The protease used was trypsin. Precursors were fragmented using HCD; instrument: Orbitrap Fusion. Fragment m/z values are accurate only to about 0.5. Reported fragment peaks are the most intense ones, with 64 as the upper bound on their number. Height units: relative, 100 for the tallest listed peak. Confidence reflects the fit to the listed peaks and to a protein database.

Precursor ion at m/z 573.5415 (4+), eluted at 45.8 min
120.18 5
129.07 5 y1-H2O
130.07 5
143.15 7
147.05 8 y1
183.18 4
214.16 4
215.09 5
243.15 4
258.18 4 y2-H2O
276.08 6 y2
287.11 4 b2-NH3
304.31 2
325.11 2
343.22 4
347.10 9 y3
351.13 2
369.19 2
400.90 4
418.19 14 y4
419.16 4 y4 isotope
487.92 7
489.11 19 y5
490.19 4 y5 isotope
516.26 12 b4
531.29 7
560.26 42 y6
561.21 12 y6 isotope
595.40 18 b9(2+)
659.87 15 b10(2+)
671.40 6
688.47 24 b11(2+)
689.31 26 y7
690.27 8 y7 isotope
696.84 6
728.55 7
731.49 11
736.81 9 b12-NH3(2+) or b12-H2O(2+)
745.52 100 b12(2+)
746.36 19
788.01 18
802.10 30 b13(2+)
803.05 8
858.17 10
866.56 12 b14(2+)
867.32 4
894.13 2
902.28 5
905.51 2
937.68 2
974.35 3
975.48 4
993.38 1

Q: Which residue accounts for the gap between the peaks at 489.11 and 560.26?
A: The match is alanine (A): gap 71.15, residue mass 71.04.

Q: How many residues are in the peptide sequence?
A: 20 residues in total.

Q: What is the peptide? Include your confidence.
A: FRPDQRFLEEGNLEAAAAEK (high, 99%)

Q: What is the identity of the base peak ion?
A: Ion: b12(2+). m/z: 745.52. Corresponds to the first 12 residues (FRPDQRFLEEGN), charge 2+.

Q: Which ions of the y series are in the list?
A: y1, y2, y3, y4, y5, y6 and y7.